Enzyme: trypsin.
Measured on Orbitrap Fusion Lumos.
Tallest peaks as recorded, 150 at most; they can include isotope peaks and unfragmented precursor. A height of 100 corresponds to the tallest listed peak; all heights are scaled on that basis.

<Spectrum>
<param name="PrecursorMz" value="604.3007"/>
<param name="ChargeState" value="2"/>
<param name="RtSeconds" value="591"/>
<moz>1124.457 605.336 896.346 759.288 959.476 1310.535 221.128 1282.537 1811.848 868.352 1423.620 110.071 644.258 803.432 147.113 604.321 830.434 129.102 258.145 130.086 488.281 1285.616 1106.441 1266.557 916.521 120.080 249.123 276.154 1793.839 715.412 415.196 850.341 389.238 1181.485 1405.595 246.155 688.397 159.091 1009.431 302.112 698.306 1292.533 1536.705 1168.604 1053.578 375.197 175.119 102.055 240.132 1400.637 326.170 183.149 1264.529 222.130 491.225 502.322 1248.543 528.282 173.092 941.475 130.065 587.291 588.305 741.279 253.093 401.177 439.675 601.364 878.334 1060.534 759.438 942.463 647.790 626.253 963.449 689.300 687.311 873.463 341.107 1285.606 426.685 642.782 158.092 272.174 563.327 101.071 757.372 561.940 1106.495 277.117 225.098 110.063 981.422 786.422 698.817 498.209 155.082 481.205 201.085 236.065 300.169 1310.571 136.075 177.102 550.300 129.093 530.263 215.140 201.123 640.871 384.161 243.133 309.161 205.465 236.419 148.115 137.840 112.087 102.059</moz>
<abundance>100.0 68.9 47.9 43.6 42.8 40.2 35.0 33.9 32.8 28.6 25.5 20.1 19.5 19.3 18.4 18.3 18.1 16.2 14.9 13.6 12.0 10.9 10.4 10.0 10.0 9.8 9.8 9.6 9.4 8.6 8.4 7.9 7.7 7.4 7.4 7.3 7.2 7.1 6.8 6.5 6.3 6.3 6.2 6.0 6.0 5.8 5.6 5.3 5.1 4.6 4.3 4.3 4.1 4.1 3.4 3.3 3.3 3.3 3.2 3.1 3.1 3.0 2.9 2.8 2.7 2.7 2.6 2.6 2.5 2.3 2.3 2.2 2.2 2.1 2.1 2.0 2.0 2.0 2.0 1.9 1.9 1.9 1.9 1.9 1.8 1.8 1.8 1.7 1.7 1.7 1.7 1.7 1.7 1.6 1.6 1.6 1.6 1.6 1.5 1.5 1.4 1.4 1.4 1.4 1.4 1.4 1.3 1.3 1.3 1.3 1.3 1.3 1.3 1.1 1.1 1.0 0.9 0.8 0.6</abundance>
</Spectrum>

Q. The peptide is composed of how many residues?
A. 10 amino acid residues.

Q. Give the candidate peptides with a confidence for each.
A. TFEDNLIEAR
Estimated probability: 0.99

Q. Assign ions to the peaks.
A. 102.055 = immonium E; 112.087 = immonium R-NH3; 120.080 = immonium F; 158.092 = y(1)-NH3; 175.119 = y(1); 221.128 = a(2); 222.130 = a(2) iso1; 246.155 = y(2); 249.123 = b(2); 375.197 = y(3); 488.281 = y(4); 601.364 = y(5); 715.412 = y(6); 830.434 = y(7); 959.476 = y(8)
Looks chimeric with: ERDQDDHIDWLLEK (3+), giving 147.113 = y(1); 276.154 = y(2); 389.238 = y(3); 401.177 = b(3); 502.322 = y(4); 644.258 = b(5); 688.397 = y(5); 759.288 = b(6); 803.432 = y(6); 896.346 = b(7); 1009.431 = b(8); 1124.457 = b(9); 1168.604 = y(9); 1310.535 = b(10); 1423.620 = b(11); 1536.705 = b(12)